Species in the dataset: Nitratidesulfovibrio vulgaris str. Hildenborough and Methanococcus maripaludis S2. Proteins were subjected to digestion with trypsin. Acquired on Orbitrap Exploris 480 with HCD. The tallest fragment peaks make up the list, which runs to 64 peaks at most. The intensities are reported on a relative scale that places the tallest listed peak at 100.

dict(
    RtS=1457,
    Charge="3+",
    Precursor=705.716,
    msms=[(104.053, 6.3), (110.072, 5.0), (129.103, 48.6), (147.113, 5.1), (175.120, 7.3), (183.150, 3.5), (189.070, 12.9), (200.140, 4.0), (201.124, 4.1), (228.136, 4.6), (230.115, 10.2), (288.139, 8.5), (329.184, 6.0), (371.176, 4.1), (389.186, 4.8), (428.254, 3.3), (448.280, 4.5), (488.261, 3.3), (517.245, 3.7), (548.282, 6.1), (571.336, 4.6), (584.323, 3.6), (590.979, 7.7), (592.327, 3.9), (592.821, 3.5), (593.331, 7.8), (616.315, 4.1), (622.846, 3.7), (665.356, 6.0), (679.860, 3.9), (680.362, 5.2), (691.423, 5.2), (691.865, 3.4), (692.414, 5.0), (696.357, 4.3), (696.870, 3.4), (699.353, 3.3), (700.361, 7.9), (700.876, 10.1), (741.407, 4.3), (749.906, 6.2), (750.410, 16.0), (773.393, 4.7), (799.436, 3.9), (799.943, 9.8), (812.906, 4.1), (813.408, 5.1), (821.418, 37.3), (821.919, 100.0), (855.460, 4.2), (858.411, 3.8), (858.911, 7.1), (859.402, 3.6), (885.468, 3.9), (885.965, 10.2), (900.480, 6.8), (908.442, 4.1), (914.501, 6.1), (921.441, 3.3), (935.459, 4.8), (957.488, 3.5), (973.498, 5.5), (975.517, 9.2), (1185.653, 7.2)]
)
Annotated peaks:
129.103: y1-H2O
750.410: y15^2+
189.070: b2
700.876: y14^2+
799.943: y16^2+
975.517: y9
288.139: b3
593.331: y11^2+
1185.653: y11
900.480: y8-H2O
104.053: imm. M
914.501: y18^2+
329.184: internal VTQ
665.356: y13^2+
147.113: y1
389.186: b4
228.136: internal VAG
448.280: y4
741.407: y15-H2O^2+
855.460: y17-NH3^2+
371.176: b4-H2O
616.315: b6
517.245: b5
584.323: y11-H2O^2+
691.865: y14-H2O^2+
488.261: y9^2+
428.254: internal VTQV
Candidate: MGVTQVVAGSPIGP(ox)NKDTSIK - 70%
Measured neutral mass: 2114.126 Da